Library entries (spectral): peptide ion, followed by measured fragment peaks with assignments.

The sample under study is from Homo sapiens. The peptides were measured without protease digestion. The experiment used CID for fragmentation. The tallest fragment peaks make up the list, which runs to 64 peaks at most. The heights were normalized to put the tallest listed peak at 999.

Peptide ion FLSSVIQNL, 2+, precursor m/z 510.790
151.127 67
178.250 233
212.091 24
228.134 22 y2-H2O
229.118 51 y2-NH3
233.164 53 a2
242.149 19 int(IQ)
246.144 219 y2
261.159 66 b2
269.113 50
326.244 10
330.166 19
348.192 68 b3
356.192 123 y3-H2O
357.176 102 y3-NH3
374.203 807 y3
385.187 23
388.173 22
407.228 10 a4
417.213 24 b4-H2O
429.249 11
435.224 21 b4
438.173 10
445.241 48
445.736 58
447.223 20
453.752 31
465.805 67
470.256 32 y4-NH3
474.744 48
479.274 21
481.243 18
487.287 999 y4
488.211 25
488.780 67
492.779 67
493.230 46
493.274 123
516.281 243 b5-H2O
534.292 600 b5
573.303 28
586.355 54 y5
611.353 45
619.383 18 a6
629.365 212 b6-H2O
632.340 22
647.376 754 b6
673.387 81 y6
695.447 60
742.408 27 y7-H2O
757.424 78 b7-H2O
760.421 120 y7
775.435 360 b7
817.518 19
835.488 11
871.465 25 b8-H2O
872.452 38 b8-NH3
888.459 33
889.478 201 b8
890.465 273
948.479 23
Probability: 99%